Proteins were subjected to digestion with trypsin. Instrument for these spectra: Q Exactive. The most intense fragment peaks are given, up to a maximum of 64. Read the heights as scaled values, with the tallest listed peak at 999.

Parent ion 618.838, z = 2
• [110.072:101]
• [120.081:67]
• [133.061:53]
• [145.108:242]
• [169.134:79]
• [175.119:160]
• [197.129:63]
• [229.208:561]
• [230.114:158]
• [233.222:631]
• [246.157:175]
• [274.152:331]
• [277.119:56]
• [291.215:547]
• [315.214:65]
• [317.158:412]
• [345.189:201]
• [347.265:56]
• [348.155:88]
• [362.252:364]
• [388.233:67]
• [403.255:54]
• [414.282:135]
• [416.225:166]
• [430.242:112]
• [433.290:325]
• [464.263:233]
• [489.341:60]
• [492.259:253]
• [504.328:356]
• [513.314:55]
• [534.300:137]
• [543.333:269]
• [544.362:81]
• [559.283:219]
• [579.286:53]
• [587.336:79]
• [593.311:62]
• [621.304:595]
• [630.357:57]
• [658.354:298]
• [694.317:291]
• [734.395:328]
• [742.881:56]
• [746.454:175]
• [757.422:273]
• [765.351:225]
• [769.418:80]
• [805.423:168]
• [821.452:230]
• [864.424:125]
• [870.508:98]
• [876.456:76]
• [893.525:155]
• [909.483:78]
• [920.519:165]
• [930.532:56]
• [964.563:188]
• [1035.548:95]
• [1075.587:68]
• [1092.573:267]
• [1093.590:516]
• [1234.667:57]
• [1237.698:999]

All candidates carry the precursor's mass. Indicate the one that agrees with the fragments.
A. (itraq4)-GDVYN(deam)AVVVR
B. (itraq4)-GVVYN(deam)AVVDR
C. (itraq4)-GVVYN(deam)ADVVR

(itraq4)-GDVYN(deam)AVVVR, listed as A. The counts of b and y ions that match are 10 for A, 2 for B and 3 for C.

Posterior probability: 99%
Assignments: 145.108 cleaved tag; 175.119 y1; 317.158 b2; 388.233 a3; 416.225 b3; 579.286 b4; 694.317 b5; 765.351 b6; 821.452 y7; 864.424 b7; 920.519 y8; 1035.548 y9